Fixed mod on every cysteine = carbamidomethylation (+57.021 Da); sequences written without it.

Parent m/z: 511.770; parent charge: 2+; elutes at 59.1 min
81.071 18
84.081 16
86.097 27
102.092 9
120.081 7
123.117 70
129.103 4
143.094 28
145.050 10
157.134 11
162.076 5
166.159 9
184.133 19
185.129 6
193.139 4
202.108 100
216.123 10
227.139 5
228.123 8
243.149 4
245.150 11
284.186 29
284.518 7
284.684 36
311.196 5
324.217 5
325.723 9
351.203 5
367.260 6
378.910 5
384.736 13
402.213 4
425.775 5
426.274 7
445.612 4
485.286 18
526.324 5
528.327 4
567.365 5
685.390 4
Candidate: LANMLEFGK (90%)
Modifications: none; Monoisotopic mass: 1021.5267 Da; Matched intensity: 14%; Backbone bonds with an ion: 2 of 8; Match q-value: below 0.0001; Measured neutral mass: 1021.525 Da
Labelled peaks:
81.071 18 n/a
84.081 16 Imm-K-17
86.097 27 Imm-L/I
102.092 9 n/a
120.081 7 Imm-F
123.117 70 n/a
129.103 4 y1-18
143.094 28 n/a
145.050 10 n/a
157.134 11 a2
162.076 5 n/a
166.159 9 n/a
184.133 19 n/a
185.129 6 b2
193.139 4 n/a
202.108 100 n/a
216.123 10 n/a
227.139 5 n/a
228.123 8 n/a
243.149 4 n/a
245.150 11 n/a
284.186 29 n/a
284.518 7 n/a
284.684 36 n/a
311.196 5 n/a
324.217 5 n/a
325.723 9 n/a
351.203 5 y3
367.260 6 n/a
378.910 5 n/a
384.736 13 n/a
402.213 4 n/a
425.775 5 n/a
426.274 7 n/a
445.612 4 n/a
485.286 18 n/a
526.324 5 n/a
528.327 4 n/a
567.365 5 n/a
685.390 4 n/a

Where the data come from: Source organism: Ectocarpus siliculosus. Sample conditions: strain: Ec32; material: histones from isolated nuclei; extract: acid-extracted histones, SDS-PAGE gel band, protease digest. Proteins were proteolysed with trypsin. Spectra were recorded on Q Exactive HF-X using HCD fragmentation.